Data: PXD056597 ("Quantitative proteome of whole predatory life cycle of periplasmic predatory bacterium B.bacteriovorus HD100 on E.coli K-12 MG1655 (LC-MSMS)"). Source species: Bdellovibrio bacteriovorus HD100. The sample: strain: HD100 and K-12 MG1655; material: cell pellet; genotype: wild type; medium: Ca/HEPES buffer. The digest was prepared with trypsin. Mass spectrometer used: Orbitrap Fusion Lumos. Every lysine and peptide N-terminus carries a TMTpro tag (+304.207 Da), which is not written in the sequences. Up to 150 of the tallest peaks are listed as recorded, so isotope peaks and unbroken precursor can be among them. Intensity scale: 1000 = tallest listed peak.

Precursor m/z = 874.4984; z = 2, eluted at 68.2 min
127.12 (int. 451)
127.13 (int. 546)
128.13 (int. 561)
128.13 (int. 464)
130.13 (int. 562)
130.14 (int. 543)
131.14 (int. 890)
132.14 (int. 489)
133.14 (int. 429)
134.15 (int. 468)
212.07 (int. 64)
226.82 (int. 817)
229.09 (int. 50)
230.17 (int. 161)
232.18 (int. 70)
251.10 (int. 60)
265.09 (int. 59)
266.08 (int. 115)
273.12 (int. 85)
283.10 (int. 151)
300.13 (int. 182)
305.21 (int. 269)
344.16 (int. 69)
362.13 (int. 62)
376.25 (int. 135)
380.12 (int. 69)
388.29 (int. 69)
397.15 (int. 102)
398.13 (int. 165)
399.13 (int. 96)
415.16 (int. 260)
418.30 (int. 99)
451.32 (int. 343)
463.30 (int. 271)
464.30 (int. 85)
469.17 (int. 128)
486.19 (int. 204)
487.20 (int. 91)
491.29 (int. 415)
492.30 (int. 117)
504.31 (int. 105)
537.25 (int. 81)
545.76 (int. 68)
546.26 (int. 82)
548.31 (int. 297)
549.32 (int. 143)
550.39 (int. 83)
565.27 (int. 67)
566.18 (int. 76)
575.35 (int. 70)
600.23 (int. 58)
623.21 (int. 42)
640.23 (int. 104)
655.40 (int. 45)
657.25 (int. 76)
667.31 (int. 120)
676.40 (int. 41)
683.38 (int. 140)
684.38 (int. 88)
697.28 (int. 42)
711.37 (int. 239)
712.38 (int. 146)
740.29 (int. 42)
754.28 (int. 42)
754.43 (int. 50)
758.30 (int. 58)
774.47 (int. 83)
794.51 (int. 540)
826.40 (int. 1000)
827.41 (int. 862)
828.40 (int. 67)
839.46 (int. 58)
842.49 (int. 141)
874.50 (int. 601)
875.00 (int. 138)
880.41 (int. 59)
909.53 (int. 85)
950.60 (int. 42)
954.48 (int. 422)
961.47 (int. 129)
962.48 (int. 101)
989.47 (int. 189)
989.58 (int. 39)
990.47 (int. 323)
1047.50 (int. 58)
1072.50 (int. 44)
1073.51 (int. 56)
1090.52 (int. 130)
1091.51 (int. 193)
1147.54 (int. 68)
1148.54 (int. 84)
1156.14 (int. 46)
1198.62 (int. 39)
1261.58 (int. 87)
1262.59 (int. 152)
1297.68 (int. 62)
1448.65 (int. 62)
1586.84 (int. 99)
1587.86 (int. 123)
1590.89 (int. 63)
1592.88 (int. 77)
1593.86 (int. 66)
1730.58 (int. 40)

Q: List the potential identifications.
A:
  AQATYDPFVK - 0.99

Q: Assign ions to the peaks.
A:
127.12,reporter
127.13,reporter
128.13,reporter
128.13,reporter
130.13,reporter
130.14,reporter
131.14,reporter
132.14,reporter
133.14,reporter
134.15,reporter
305.21,whole tag
376.25,b1
451.32,y1
504.31,b2
550.39,y2
575.35,b3
676.40,b4
794.51,y4
839.46,b5
909.53,y5
954.48,b6
1198.62,b8
1297.68,b9